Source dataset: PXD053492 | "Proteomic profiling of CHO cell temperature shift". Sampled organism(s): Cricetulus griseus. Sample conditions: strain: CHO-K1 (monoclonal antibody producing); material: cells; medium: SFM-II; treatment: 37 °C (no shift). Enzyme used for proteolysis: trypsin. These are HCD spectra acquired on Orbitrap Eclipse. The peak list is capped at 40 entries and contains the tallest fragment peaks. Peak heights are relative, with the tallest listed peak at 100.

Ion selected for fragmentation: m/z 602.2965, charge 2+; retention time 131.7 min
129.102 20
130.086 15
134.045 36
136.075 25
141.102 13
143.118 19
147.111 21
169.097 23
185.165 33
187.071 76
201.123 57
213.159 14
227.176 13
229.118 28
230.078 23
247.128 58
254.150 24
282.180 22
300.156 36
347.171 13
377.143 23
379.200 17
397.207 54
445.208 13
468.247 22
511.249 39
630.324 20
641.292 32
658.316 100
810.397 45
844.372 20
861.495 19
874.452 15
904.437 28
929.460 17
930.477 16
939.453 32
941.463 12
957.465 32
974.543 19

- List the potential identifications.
  EGIPALDNFLD 99%

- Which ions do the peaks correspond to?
  int. PALDNF = 658.316, b2 = 187.071, y2 = 247.128, b4 = 397.207, b8 = 810.397, int. PALDN = 511.249, y1 = 134.045, b3 = 300.156, b9-H2O = 939.453, b9 = 957.465, y2-H2O = 229.118, y8 = 904.437, int. DNF = 377.143, int. DN = 230.078, int. PA = 169.097, b5 = 468.247, int. IPA = 282.180, b4-H2O = 379.200, int. PA-CO = 141.102

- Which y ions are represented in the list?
  y1, y2 and y8.

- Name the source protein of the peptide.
  Elongation factor 2 (EEF2, P09445), residues 846 to 856; number of other genes with the same peptide: 3.

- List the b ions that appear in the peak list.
  b2, b3, b4, b5, b8 and b9.